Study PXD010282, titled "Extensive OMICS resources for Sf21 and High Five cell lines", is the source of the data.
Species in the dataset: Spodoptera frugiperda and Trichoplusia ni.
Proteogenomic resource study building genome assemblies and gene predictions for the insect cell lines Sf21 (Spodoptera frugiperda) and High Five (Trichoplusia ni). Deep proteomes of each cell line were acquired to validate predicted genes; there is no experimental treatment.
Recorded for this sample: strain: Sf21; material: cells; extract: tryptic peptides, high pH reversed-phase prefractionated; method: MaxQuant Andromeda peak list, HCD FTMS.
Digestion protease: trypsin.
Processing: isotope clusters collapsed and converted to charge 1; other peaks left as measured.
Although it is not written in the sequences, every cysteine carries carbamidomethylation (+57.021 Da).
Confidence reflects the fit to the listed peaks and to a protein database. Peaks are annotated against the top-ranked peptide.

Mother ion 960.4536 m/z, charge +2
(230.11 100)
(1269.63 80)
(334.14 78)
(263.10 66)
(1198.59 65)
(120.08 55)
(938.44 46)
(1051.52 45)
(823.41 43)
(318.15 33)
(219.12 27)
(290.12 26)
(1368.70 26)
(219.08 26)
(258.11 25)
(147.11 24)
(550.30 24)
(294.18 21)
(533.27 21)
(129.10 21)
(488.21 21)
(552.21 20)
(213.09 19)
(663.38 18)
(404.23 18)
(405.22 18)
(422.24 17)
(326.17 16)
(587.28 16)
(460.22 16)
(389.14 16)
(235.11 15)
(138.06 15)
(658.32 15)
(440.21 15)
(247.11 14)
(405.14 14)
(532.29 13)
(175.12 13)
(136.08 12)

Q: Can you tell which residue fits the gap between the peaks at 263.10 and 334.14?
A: The gap is 71.04, which matches alanine (A), residue mass 71.04.

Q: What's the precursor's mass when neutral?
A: From (m/z − 1.00728) × 2 we get 1918.893 Da.

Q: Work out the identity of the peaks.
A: y1 +K (147.11), y2 +F (294.18), y3 +Q (422.24), y4 +Q (550.30), y5 +L (663.38), y6 +C (823.41), y7 +D (938.44), y8 +L (1051.52), y9 +F (1198.59), y10 +A (1269.63), y11 +V (1368.70), b2 +FD (263.10), b3 +A (334.14), b5 +AM[Oxidation] (552.21), y1-H2O (129.10), y3-H2O (404.23), y4-H2O (532.29), y4-NH3 (533.27), b5-CH4SO (488.21), b6-CH4SO (587.28), b7-CH4SO (658.32), a2 (235.11), internal AM[Oxidation] (219.08), internal AF (219.12), internal M[Oxidation]V (247.11), internal DAA (258.11), internal AAM[Oxidation] (290.12), internal AM[Oxidation]V (318.15), internal DAAM[Oxidation] (405.14), imm. F (120.08)

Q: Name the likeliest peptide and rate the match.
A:
1) FDAAM[Oxidation]VAFLDCLQQFK [confident, 99%]

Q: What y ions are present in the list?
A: y1, y2, y3, y4, y5, y6, y7, y8, y9, y10 and y11.

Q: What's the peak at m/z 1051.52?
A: The peak at m/z 1051.52 is assigned to y8, which represents the last 8 residues (LDCLQQFK), charge 1+.

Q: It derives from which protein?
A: Beclin-1-like protein (LOC118276884, A0A2H1W9H3, Spodoptera frugiperda), residues 339 to 354 (shared; other genes: 1).

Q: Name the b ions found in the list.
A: b2, b3 and b5.